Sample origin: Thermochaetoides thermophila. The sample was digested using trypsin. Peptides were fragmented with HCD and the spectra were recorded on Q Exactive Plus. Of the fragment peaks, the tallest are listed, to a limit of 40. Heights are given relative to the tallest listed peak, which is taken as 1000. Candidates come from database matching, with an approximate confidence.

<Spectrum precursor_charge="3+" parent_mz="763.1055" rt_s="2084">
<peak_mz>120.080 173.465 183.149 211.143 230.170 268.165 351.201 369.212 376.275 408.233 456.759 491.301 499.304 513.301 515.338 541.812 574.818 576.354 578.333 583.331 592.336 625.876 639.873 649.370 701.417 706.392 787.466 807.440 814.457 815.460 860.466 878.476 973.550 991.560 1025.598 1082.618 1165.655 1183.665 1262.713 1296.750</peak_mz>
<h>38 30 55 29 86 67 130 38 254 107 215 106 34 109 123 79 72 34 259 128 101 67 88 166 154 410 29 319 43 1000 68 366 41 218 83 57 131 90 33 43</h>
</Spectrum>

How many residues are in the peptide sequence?
18 residues long.

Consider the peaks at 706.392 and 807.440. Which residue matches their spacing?
A residue mass of 101.048, that of threonine (T), matches the observed gap of 101.048.

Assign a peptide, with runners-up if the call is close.
[TMT6plex]-TLAWNPLGTLIATGASDK[TMT6plex] (0.99)

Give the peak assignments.
y1 +K[TMT6plex] 376.275 | y2 +D 491.301 | y3 +S 578.333 | y4 +A 649.370 | y5 +G 706.392 | y6 +T 807.440 | y7 +A 878.476 | y8 +I 991.560 | y11 +GTL 1262.713 | b3 +[TMT6plex]-TLA 515.338 | b4 +W 701.417 | b5 +N 815.460 | b7 +PL 1025.598 | b8 +G 1082.618 | b9 +T 1183.665 | b10 +L 1296.750 | y7-18 860.466 | y8-18 973.550 | b9-18 1165.655 | a5 787.466 | int(PL-28) 183.149 | int(PL) 211.143 | int(PLG) 268.165 | int(PLGT) 369.212 | intact tag 230.170

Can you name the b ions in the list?
b3, b4, b5, b7, b8, b9 and b10.

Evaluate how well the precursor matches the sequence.
The calculated m/z equals 763.1069; accordingly, the error equals -1.9 ppm.

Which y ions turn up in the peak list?
y1, y2, y3, y4, y5, y6, y7, y8 and y11.